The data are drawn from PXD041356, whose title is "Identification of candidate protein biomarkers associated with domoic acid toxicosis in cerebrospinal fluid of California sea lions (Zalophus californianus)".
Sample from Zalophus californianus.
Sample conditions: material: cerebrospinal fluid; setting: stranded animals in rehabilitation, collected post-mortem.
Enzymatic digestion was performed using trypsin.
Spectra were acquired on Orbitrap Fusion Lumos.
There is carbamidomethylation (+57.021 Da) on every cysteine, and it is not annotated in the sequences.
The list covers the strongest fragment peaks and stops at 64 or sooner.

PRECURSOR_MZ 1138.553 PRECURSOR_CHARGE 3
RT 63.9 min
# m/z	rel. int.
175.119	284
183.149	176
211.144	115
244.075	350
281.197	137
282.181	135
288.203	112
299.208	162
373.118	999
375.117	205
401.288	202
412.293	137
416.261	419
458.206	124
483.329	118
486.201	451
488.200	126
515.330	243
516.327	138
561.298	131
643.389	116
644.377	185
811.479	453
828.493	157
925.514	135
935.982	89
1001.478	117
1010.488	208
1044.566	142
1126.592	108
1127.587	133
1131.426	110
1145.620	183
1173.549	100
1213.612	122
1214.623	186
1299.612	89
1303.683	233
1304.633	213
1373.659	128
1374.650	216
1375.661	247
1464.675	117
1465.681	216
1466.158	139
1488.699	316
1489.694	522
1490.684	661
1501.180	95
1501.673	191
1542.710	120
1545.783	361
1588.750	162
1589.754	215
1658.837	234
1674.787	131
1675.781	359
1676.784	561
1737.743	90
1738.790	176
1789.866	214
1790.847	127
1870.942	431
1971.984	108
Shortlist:
* KAVLASMDNEN[Deamidated]MHTPDIGGQGTTSEAIQDIIR - 0.30
* KAVLASMDN[Deamidated]ENMHTPDIGGQGTTSEAIQDIIR - 0.25
* KAVLASMDNENMHTPDIGGQGTTSEAIQDIIR via the M+1 peak - 0.20
Precursor neutral mass: 3412.637 Da
Fragment assignments (best match):
175.119,y1
288.203,y2
401.288,y3
644.377,y5
828.493,y7
1044.566,y9
1145.620,y10
1303.683,y12
1545.783,y15
1870.942,y18
935.982,y18²⁺
1971.984,y19
1299.612,y24²⁺
1466.158,y27²⁺
1501.673,y28²⁺
299.208,b3
412.293,b4
483.329,b5
811.479,y7-NH3
281.197,b3-H2O
282.181,b3-NH3
1737.743,b16-H2O